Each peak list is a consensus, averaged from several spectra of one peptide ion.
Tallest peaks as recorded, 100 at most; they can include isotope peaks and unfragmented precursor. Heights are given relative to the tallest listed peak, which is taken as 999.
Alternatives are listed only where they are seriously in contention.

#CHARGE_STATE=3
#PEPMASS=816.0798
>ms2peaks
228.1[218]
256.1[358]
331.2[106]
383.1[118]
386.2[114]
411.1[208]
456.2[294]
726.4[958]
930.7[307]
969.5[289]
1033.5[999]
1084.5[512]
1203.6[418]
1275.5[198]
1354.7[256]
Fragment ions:
y6 726.4
y8 969.5
y9 1084.5
y16^2+ 930.7
b5-H2O 456.2
a4 331.2
ID: SGLTN(+0.98)IEYLTLGVDDQPLFHGR
Match confidence: 55%

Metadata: Sample organism: Zea mays. Spectra were acquired by HCD fragmentation. Low-resolution MS/MS; allow 0.5 m/z on fragment masses.